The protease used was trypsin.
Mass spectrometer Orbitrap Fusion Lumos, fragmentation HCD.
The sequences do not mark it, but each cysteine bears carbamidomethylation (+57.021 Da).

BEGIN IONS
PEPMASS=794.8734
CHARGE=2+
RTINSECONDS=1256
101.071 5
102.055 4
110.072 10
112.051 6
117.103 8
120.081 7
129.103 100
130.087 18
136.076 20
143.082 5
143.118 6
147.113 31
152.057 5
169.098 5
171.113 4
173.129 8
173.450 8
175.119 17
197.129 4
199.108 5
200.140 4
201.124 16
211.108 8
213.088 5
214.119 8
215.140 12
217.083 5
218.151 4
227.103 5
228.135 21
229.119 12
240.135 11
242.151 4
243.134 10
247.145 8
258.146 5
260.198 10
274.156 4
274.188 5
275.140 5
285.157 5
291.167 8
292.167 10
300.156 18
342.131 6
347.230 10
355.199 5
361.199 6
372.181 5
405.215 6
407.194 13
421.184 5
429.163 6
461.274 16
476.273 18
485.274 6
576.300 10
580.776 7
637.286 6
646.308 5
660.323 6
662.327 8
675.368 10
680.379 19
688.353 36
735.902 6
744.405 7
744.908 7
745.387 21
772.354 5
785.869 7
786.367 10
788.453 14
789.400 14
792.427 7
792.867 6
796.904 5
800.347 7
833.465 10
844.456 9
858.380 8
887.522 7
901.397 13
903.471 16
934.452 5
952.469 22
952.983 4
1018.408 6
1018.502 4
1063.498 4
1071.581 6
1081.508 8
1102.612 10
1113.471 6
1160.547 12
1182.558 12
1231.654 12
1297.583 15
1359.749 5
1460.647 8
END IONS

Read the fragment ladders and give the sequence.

The precursor at m/z 794.8734 with charge 2+ has a neutral mass of 1587.732 Da.

y ions, from the C-terminus, starting at water plus a proton (19.018):
y1 147.113: +128.095 = K
y2 260.198: +113.085 = L/I
y3 347.230: +87.032 = S
y4 476.273: +129.043 = E
y6 688.353: +212.080 = perhaps D + P (order unknown)
y7 789.400: +101.047 = T
y8 952.469: +163.069 = Y
y9 1081.508: +129.039 = E
y10 1182.558: +101.050 = T
y11 1297.583: +115.025 = D
y12 1460.647: +163.064 = Y
What is left from the last y ion to MH+: 128.09 = K

b series | from N-terminus | start H+ (1.007):
b2 292.167: +291.160 = perhaps K + Y (order unknown)
b3 407.194: +115.027 = D
b5 637.286: +230.092 = perhaps E + T, or M + V (order unknown)
b6 800.347: +163.061 = Y
b7 901.397: +101.050 = T
b9 1113.471: +212.074 = perhaps D + P (order unknown)

These singly charged ions give only part of the sequence: KYDTEYT[212.074]ESLK. Mass does not tell L from I, so L stands for either.

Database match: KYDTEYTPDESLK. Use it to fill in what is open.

PD weighs 212.080, for the gap of 212.074.
The peptide's calculated mass is 1587.730 Da.

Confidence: 99%
Annotation: 102.055 [imm. E]; 129.103 [y1-H2O+]; 130.087 [y1-NH3+]; 136.076 [imm. Y]; 147.113 [y1+]; 260.198 [y2+]; 274.156 [b2-H2O+]; 275.140 [b2-NH3+]; 292.167 [b2+]; 342.131 [internal-PDE]; 347.230 [y3+]; 407.194 [b3+]; 429.163 [internal-PDES]; 476.273 [y4+]; 637.286 [b5+]; 688.353 [y6+]; 772.354 [a6+]; 785.869 [precursor-H2O++]; 786.367 [precursor-NH3++]; 789.400 [y7+]; 800.347 [b6+]; 901.397 [b7+]; 934.452 [y8-H2O+]; 952.469 [y8+]; 1063.498 [y9-H2O+]; 1081.508 [y9+]; 1113.471 [b9+]; 1182.558 [y10+]; 1297.583 [y11+]; 1460.647 [y12+]